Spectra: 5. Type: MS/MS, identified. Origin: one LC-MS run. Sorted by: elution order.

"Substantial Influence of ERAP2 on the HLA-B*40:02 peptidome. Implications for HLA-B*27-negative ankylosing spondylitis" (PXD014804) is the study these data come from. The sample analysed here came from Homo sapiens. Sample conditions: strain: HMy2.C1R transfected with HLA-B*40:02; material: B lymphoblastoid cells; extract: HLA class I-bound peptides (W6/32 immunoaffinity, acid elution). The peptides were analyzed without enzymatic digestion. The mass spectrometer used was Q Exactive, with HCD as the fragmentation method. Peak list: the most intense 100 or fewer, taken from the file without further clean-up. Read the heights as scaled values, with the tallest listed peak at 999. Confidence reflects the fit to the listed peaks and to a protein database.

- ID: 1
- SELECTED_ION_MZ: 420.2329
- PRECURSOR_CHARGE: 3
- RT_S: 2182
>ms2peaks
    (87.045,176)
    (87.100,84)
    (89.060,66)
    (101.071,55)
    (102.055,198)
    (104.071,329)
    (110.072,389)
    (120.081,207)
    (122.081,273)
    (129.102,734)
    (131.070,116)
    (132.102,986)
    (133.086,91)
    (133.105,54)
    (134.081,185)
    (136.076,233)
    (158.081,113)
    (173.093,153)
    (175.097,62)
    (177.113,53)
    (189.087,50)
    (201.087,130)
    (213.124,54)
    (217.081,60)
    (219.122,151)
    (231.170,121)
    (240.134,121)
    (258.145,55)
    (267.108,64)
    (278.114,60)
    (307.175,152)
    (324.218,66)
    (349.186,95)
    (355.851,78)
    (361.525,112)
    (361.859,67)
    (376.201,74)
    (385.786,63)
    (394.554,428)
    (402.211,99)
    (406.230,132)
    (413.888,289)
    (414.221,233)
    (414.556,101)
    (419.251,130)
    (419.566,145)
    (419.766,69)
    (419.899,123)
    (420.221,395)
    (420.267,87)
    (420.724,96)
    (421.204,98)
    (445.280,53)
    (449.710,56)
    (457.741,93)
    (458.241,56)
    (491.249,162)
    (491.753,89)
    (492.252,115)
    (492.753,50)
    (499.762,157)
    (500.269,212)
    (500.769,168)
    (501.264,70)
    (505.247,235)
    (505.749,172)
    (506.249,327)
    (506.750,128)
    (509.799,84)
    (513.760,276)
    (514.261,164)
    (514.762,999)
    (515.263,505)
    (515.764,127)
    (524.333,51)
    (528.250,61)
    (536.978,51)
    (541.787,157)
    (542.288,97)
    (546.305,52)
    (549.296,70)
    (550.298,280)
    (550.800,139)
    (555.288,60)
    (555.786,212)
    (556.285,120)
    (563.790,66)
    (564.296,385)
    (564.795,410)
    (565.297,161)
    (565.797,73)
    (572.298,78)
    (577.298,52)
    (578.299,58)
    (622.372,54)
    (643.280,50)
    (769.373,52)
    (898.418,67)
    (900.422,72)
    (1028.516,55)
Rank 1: KEKVHEYNVL
Probability correct: 99%
What each peak is:
102.06 → immonium E
110.07 → immonium H
132.10 → y1
133.11 → y1 isotope
136.08 → immonium Y
231.17 → y2
240.13 → b2-H2O
258.15 → b2
457.74 → b7 2+
458.24 → b7 2+ isotope
491.25 → y4-NH3
506.25 → b8-NH3 2+
506.75 → b8-NH3 2+ isotope
514.76 → b8 2+
515.26 → b8 2+ isotope
515.76 → b8 2+ 2nd isotope
555.29 → b9-H2O 2+
555.79 → b9-NH3 2+
556.29 → b9-NH3 2+ isotope
564.30 → b9 2+
564.80 → b9 2+ isotope
565.30 → b9 2+ 2nd isotope
565.80 → b9 2+ 3rd isotope
622.37 → b5
1028.52 → b8

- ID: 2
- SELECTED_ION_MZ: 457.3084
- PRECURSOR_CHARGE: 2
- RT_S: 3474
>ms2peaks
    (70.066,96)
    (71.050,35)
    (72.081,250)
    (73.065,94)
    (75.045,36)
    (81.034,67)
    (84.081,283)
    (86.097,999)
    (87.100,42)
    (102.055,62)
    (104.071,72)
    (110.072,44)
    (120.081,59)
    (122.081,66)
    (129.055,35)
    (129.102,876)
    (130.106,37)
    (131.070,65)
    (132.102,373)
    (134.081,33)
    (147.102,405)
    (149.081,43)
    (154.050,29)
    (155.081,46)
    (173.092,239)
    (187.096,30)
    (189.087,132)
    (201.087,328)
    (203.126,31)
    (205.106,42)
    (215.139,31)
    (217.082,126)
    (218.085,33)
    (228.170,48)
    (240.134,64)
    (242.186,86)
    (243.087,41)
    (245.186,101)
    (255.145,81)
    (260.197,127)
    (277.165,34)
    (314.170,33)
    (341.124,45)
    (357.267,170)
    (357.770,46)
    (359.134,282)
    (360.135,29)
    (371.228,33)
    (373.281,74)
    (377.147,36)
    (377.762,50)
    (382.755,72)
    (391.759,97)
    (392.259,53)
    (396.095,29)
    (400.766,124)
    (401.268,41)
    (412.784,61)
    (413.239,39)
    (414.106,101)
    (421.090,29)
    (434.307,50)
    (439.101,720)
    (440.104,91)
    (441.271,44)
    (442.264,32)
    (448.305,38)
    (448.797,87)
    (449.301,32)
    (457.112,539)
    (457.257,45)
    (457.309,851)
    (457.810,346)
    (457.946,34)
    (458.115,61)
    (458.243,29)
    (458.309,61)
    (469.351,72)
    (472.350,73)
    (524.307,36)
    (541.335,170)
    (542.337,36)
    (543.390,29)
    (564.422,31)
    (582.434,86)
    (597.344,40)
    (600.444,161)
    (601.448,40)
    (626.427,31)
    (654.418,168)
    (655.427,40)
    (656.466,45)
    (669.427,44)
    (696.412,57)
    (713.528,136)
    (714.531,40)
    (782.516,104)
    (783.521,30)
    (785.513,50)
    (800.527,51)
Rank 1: KEIVAIKI
Probability correct: 98%
What each peak is:
72.08 → immonium V
84.08 → immonium K-NH3
86.10 → immonium L/I
87.10 → immonium L/I isotope
102.06 → immonium E
132.10 → y1
240.13 → b2-H2O
242.19 → y2-H2O
260.20 → y2
371.23 → b3
373.28 → y3
382.76 → b7-H2O 2+
391.76 → b7 2+
392.26 → b7 2+ isotope
413.24 → int EIVA
448.31 → precursor-H2O 2+
448.80 → precursor-NH3 2+
449.30 → precursor-NH3 2+ isotope
457.31 → precursor 2+
457.81 → precursor 2+ isotope
524.31 → b5-NH3
541.34 → b5
542.34 → b5 isotope
543.39 → y5
626.43 → a6
654.42 → b6
655.43 → b6 isotope
656.47 → y6
782.52 → b7
783.52 → b7 isotope
785.51 → y7
Likely also present: AEIKVKLI [z=2] - b2 201.09, y2 245.19, b3 314.17, b4 442.26, y4 472.35, y5 600.44, b6 669.43, y6 713.53

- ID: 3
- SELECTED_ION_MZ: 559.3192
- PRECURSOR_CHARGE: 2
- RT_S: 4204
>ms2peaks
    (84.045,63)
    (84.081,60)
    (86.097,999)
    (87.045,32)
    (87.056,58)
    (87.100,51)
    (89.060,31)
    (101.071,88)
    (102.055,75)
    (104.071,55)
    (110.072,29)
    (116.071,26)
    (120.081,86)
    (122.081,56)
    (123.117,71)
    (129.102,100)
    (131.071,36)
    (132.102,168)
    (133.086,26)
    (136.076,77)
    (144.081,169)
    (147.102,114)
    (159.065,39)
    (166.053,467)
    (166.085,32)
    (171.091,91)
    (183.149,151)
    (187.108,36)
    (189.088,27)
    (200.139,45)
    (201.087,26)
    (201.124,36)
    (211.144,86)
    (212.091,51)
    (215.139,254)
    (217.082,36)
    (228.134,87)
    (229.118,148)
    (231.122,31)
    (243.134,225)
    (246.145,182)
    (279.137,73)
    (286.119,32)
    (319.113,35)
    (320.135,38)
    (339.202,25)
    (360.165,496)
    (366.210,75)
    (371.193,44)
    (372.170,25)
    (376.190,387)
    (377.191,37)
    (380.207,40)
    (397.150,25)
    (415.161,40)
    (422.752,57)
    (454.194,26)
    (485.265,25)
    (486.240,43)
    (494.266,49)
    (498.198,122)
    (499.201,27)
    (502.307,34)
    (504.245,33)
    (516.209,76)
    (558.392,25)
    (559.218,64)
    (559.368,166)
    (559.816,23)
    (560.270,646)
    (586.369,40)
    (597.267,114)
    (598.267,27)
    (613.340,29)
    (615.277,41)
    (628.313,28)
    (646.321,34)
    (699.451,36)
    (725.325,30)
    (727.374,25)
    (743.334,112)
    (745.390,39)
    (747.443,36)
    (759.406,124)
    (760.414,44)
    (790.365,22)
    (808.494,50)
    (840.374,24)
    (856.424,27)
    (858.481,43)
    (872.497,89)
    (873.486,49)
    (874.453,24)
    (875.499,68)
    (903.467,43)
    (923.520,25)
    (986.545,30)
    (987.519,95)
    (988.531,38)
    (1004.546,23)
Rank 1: LEQKM[+15.9949]LLNL
Probability correct: 99%
What each peak is:
84.05 → immonium E-H2O
84.08 → immonium K-NH3
86.10 → immonium L/I
87.06 → immonium N
87.10 → immonium L/I isotope
101.07 → immonium Q
102.06 → immonium E
132.10 → y1
215.14 → a2
228.13 → y2-H2O
229.12 → y2-NH3
243.13 → b2
246.15 → y2
371.19 → b3
380.21 → b6 2+
494.27 → y8-NH3 2+
502.31 → int KM[+15.9949]LL
628.31 → b5-H2O
646.32 → b5
747.44 → y6
759.41 → b6
760.41 → b6 isotope
808.49 → b7-CH4SO
858.48 → y7-NH3
872.50 → b7
875.50 → y7
987.52 → y8-NH3
988.53 → y8-NH3 isotope
1004.55 → y8

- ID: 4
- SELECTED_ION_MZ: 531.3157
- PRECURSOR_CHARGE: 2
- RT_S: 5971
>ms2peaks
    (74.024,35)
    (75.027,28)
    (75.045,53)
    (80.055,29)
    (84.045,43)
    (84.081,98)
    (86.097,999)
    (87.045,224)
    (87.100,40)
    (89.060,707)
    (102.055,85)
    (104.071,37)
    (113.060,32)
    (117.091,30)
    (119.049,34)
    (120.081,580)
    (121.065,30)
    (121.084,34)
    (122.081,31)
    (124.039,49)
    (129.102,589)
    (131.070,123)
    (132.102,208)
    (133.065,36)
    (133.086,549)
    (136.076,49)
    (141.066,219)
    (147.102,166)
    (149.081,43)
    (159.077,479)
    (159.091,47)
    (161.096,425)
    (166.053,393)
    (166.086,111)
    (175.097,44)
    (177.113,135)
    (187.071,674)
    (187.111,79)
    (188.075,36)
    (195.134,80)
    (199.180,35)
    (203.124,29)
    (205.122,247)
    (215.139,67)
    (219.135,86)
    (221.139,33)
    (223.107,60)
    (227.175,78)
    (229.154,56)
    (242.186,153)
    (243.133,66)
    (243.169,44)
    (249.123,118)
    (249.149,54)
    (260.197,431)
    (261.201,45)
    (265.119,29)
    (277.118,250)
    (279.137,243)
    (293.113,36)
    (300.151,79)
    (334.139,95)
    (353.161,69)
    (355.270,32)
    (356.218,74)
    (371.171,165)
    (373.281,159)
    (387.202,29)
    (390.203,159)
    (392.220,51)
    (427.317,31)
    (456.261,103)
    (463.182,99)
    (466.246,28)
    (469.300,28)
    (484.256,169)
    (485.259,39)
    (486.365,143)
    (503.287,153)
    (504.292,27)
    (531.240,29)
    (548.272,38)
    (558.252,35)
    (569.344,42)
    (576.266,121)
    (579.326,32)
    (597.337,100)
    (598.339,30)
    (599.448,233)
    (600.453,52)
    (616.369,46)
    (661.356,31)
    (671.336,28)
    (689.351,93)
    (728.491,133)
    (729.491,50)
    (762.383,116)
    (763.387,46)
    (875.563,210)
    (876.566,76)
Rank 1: GEFEIIIKI
Probability correct: 99%
What each peak is:
84.05 → immonium E-H2O
84.08 → immonium K-NH3
86.10 → immonium L/I
87.10 → immonium L/I isotope
102.06 → immonium E
120.08 → immonium F
121.08 → immonium F isotope
132.10 → y1
159.08 → a2
187.07 → b2
188.08 → b2 isotope
242.19 → y2-H2O
243.17 → y2-NH3
260.20 → y2
261.20 → y2 isotope
334.14 → b3
355.27 → y3-H2O
356.22 → int EII
373.28 → y3
390.20 → int FEI
463.18 → b4
469.30 → int EIII
486.37 → y4
503.29 → int FEII
504.29 → int FEII isotope
548.27 → a5
558.25 → b5-H2O
576.27 → b5
599.45 → y5
600.45 → y5 isotope
661.36 → a6
671.34 → b6-H2O
689.35 → b6
728.49 → y6
729.49 → y6 isotope
875.56 → y7
876.57 → y7 isotope

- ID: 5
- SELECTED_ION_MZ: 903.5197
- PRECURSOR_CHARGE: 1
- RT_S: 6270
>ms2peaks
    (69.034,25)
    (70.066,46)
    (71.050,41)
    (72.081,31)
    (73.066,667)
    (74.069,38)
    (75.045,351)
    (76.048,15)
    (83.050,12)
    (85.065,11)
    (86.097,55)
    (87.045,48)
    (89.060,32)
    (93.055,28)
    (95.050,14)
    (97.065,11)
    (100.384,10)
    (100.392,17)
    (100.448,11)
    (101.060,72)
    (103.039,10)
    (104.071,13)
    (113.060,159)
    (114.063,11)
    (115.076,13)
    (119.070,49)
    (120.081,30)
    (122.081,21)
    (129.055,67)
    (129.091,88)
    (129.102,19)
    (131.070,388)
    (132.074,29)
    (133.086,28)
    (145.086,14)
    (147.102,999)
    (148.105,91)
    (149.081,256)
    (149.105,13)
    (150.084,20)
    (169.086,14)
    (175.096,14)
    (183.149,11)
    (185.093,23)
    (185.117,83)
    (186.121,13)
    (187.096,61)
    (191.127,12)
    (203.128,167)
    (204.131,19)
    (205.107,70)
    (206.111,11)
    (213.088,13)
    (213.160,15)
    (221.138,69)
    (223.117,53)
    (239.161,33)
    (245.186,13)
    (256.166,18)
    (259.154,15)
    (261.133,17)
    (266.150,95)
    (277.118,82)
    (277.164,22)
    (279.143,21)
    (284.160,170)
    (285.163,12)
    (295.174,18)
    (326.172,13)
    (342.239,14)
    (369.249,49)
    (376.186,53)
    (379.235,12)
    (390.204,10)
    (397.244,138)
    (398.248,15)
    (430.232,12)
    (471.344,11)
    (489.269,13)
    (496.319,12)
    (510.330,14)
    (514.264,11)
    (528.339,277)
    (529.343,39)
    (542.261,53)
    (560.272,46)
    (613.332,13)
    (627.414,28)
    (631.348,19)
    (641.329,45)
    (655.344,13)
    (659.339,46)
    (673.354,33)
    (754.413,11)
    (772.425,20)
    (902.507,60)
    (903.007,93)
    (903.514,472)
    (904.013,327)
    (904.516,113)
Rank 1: FEVPSVLL
Probability correct: 90%
What each peak is:
70.07 → immonium P
72.08 → immonium V
86.10 → immonium L/I
120.08 → immonium F
245.19 → y2
277.12 → b2
376.19 → b3
510.33 → y5-H2O
528.34 → y5
529.34 → y5 isotope
542.26 → b5-H2O
560.27 → b5
627.41 → y6
631.35 → a6
641.33 → b6-H2O
659.34 → b6
754.41 → b7-H2O
772.43 → b7
903.51 → precursor
904.52 → precursor isotope